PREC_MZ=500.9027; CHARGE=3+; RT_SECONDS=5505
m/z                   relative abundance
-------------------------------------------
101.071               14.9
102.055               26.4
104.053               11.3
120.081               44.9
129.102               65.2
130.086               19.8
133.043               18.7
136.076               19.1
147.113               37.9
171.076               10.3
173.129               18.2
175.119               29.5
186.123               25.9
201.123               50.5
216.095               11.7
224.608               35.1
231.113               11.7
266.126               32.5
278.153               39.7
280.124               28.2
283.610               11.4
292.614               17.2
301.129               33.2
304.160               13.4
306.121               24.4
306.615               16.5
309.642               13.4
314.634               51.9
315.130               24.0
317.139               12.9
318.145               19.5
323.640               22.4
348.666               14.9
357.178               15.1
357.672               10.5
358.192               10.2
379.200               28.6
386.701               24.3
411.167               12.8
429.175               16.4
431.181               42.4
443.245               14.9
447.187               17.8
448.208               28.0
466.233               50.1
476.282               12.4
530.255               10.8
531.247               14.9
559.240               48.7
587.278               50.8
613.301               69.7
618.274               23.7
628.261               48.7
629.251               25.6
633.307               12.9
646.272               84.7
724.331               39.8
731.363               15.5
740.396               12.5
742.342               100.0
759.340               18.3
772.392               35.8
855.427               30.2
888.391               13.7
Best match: C[+57.0215]RNQSLEFSTMK
Confidence: 99%
Mods: carbamidomethylation on C1
Monoisotopic mass: 1499.6861 Da
Intensity explained: 62%
Bonds covered: 10 of 11
Organism: Homo sapiens
Interpreted peaks: y1 +K (147.113), y2 +M (278.153), y3 +T (379.200), y4 +S (466.233), y5 +F (613.301), y6 +E (742.342), y7 +L (855.427), b2 +C[+57.0215]R (317.139), b3 +N (431.181), b3^2 (216.095), b4 +Q (559.240), b4^2 (280.124), b5 +S (646.272), b5^2 (323.640), b7 +LE (888.391), y1-H2O (129.102), y1-NH3 (130.086), y6-H2O (724.331), b5-H2O (628.261), b5-NH3 (629.251), b5-H2O^2 (314.634), a1 (133.043), a4 (531.247), a5 (618.274), int(SL-CO) (173.129), int(SL) (201.123), immonium Q (101.071), immonium E (102.055), immonium M (104.053), immonium F (120.081)

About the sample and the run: The sample material stems from Homo sapiens. Recorded for this sample: material: ejaculated spermatozoa. Enzyme used for proteolysis: trypsin. Fragmentation was done with HCD.